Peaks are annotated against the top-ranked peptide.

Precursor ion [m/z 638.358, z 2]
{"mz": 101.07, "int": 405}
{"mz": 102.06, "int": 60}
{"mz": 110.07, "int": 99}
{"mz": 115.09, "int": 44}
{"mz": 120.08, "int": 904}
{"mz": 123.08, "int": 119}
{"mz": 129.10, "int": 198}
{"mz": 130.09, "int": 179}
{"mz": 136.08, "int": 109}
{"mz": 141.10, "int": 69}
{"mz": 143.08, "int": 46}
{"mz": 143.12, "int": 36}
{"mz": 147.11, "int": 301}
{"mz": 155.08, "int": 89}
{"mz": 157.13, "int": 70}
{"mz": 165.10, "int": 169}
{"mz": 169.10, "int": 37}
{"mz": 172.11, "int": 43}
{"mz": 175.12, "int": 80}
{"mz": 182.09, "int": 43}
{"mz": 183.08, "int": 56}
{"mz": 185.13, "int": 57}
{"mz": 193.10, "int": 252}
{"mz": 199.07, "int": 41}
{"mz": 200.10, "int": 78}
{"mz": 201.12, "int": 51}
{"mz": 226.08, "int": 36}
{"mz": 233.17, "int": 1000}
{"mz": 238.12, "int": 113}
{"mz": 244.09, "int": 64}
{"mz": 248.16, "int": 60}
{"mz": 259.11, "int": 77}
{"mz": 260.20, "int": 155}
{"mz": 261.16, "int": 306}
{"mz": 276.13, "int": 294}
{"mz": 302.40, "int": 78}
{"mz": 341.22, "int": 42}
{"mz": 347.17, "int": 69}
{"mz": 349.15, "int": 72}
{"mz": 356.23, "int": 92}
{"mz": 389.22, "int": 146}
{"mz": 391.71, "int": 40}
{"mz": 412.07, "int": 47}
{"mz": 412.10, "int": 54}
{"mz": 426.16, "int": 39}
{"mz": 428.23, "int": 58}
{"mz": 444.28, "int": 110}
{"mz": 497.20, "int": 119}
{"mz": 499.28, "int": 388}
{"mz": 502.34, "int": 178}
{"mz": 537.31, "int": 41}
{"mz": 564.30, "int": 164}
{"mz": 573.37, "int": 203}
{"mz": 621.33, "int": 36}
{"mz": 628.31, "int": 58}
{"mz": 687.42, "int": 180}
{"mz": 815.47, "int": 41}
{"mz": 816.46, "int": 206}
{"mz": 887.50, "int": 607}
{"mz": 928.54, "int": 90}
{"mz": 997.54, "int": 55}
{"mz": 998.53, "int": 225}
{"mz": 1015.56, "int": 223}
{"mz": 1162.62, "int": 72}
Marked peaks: [(101.07, "Q immonium"), (102.06, "E immonium"), (120.08, "F immonium"), (129.10, "y1-H2O"), (130.09, "y1-NH3"), (147.11, "y1"), (172.11, "internal QA-CO"), (200.10, "internal QA"), (226.08, "internal EN-H2O"), (233.17, "a2"), (244.09, "internal EN"), (260.20, "y2"), (261.16, "b2"), (276.13, "internal FQ"), (347.17, "internal FQA"), (356.23, "internal K(+114.04)I"), (389.22, "b3"), (428.23, "internal NAK(+114.04)"), (499.28, "y8-H2O++"), (502.34, "y3"), (573.37, "y4"), (687.42, "y5"), (816.46, "y6"), (887.50, "y7"), (997.54, "y8-H2O"), (998.53, "y8-NH3"), (1015.56, "y8"), (1162.62, "y9")]
Potential peptides:
1) IFQAENAK(+114.04)IK 99%
Calculated monoisotopic mass: 1274.6983 Da
Explained intensity: 71%
Protein's organism: Homo sapiens
Observed mass: 1274.701 Da

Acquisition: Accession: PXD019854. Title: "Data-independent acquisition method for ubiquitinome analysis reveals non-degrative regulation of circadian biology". Sampled organism(s): Homo sapiens. The sample: strain: U2OS; material: cells; treatment: MG132 (proteasome inhibitor); dose: 10 µM; time: 4 h; medium: DMEM with 10% fetal bovine serum; extract: diGly (K-ε-GG) antibody enrichment; fraction: pool P1. The peptides come from proteins digested with trypsin. Data were collected with HCD fragmentation on Q Exactive.